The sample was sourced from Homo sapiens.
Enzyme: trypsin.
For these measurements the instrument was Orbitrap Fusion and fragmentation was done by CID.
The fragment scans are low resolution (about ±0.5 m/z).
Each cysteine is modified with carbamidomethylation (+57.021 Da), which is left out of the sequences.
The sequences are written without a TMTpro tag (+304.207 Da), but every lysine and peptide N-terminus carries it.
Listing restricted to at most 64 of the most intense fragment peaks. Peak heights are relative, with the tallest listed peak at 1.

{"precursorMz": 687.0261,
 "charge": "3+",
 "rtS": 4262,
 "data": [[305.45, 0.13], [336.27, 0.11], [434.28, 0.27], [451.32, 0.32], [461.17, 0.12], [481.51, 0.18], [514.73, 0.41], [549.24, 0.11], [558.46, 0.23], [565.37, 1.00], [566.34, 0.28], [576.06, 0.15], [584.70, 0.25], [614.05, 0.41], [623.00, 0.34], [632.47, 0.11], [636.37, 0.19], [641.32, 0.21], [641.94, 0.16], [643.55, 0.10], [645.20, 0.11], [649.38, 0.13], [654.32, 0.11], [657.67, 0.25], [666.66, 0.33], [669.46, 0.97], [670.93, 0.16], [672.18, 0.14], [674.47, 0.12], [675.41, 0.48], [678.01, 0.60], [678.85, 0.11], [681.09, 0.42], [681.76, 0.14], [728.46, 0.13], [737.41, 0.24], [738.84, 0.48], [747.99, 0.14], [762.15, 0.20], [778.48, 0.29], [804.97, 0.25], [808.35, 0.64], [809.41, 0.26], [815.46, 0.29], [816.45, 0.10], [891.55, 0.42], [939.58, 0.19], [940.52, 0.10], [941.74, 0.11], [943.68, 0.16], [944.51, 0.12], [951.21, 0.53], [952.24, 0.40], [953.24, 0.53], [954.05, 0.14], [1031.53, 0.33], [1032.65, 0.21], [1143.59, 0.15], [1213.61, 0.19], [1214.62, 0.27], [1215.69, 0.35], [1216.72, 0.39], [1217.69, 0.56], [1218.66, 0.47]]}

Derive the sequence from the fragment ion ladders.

The precursor ion at m/z 687.0261 carries charge 3+, so its neutral mass is 2058.056 Da.

y series read C-terminus first; origin at water plus a proton (19.018):
y1 451.32: +432.30 = K(+304.21)
y2 565.37: +114.05 = N
y3 728.46: +163.09 = Y
y4 815.46: +87.00 = S
y5 944.51: +129.05 = E
y6 1031.53: +87.02 = S
Between the last y ion and the whole peptide (MH+): 1027.53 = a stretch that the mass alone does not identify

From a start of one proton (1.007), the b ions read from the N-terminal end:
b? 649.38: +648.37 = a stretch that the mass alone does not identify
b? 778.48: +129.10 = E
b? 891.55: +113.07 = L/I

b 891.55 plus y 1031.53 differs from the neutral mass plus two protons by 136.99 = H

Partial sequence: <gap 648.37>ELHSESYNK. L = Leu or Ile.

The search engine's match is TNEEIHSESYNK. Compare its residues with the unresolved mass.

[TMTpro]-TNE weighs 648.340, for the gap of 648.37.
The peptide's calculated mass is 2058.051 Da.

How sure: very high, 99%
Labelled peaks:
  434.28 y1-NH3+
  451.32 y1+
  514.73 b6++
  549.24 b7-H2O++
  558.46 b7++
  565.37 y2+
  566.34 y2+ isotope
  584.70 y7++
  623.00 b8++
  641.32 y8++
  649.38 b3+
  666.66 b9++
  681.09 precursor-H2O+++
  728.46 y3+
  738.84 b10-H2O++
  747.99 b10++
  778.48 b4+
  804.97 b11++
  815.46 y4+
  816.45 y4+ isotope
  891.55 b5+
  944.51 y5+
  1031.53 y6+
  1032.65 y6+ isotope